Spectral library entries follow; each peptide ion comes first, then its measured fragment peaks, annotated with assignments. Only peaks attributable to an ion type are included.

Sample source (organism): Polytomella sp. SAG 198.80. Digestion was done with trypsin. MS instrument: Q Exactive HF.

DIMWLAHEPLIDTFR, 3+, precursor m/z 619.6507
110.071	2	imm. H
120.081	6	imm. F
159.091	2	imm. W
175.119	6	y1+
201.123	17	a2+
209.103	2	internal-AH
229.118	5	b2+
267.109	3	internal-HE
290.132	3	internal-MW-CO
318.126	3	internal-MW
322.186	3	y2+
338.145	3	internal-AHE
423.234	8	y3+
538.260	11	y4+
861.481	100	y7+
990.518	20	y8+
1127.590	24	y9+
1198.610	18	y10+
Estimated confidence: firm

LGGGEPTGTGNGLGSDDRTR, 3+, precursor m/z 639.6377
171.113	1	b2+
175.119	2	y1+
187.071	1	internal-GE
301.114	2	internal-GGGE
386.203	2	a5+
414.199	1	b5+
432.268	2	y3+
547.291	3	y4+
574.277	5	y11++
624.790	4	y12++
644.305	2	y5-H2O+
653.307	15	y13++
694.820	4	y14-H2O++
703.832	23	y14++
743.349	18	y15-H2O++
752.360	100	y15++
789.343	4	y7-NH3+
806.371	2	y7+
816.873	4	y16++
845.380	3	y17++
873.896	9	y18++
893.399	7	y19-H2O++
902.417	31	y19++
959.455	4	y9-NH3+
Estimated confidence: firm

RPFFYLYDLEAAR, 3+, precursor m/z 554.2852
120.080	9	imm. F
136.075	19	imm. Y
158.092	1	y1-NH3+
175.118	9	y1+
215.138	2	internal-LE-CO
243.134	2	internal-LE
246.154	1	y2+
251.100	1	internal-YD-CO
254.159	1	b2+
279.093	4	internal-YD
300.163	2	y3-NH3+
317.192	14	y3+
358.160	2	internal-DLE
401.228	5	b3+
429.203	4	y4-NH3+
446.233	28	y4+
520.301	16	a4+
542.284	5	y5-NH3+
548.294	43	b4+
559.316	64	y5+
674.342	87	y6+
683.365	51	a5+
711.357	100	b5+
796.445	86	a6+
824.439	69	b6+
837.403	87	y7+
1102.527	66	b8+
Estimated confidence: firm